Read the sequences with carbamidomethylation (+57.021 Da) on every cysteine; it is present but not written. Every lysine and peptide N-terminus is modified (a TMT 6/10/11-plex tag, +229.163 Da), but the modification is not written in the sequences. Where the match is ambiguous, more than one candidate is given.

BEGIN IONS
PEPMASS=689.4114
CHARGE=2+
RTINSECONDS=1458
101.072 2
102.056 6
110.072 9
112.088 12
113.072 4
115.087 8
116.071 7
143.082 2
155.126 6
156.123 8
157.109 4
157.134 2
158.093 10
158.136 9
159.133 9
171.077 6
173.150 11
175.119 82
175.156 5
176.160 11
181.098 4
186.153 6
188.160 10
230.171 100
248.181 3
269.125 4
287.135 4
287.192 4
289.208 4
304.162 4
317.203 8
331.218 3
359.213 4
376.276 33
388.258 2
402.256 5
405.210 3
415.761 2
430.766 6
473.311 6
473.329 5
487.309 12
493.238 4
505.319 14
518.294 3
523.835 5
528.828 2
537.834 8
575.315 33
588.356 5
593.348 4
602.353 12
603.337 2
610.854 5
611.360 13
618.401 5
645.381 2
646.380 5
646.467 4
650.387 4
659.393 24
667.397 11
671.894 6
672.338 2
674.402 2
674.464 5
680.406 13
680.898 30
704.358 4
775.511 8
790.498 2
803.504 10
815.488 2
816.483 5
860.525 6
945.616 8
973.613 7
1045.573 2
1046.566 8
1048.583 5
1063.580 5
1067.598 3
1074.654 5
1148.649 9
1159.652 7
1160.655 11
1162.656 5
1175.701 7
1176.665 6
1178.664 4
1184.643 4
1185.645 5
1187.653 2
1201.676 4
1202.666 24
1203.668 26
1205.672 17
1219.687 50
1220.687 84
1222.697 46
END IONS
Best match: SKEGLTER
ID confidence: confident
Modified residues: only the fixed ones
Formula: C53[13C]8H106N14[15N]2O19
Intensity explained: 39%
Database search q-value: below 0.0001
Source protein: Lysine--tRNA ligase (Kars1, Q99MN1)
Measured neutral mass: 1376.808 Da
Fragment ions:
102.056 → Imm-E
112.088 → Imm-R-NH3
157.109 → y1-H2O+
158.093 → y1-NH3+
175.119 → y1+
230.171 → cleaved tag
287.135 → y2-NH3+
289.208 → a1+
304.162 → y2+
317.203 → b1+
405.210 → y3+
430.766 → b4++
487.309 → b5++
518.294 → y4+
528.828 → b6-H2O++
537.834 → b6++
575.315 → y5+
593.348 → b7-H2O++
602.353 → b7++
646.467 → a2+
674.464 → b2+
680.406 → parent-H2O++
680.898 → parent-NH3++
704.358 → y6+
775.511 → a3+
803.504 → b3+
860.525 → b4+
945.616 → a5+
973.613 → b5+
1074.654 → b6+

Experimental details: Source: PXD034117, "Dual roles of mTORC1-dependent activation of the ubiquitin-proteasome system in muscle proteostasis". In terms of species, the sample is from Mus musculus. Experimental condition: material: skeletal muscle. The proteins had been digested by trypsin. Analysis was carried out on Q Exactive HF.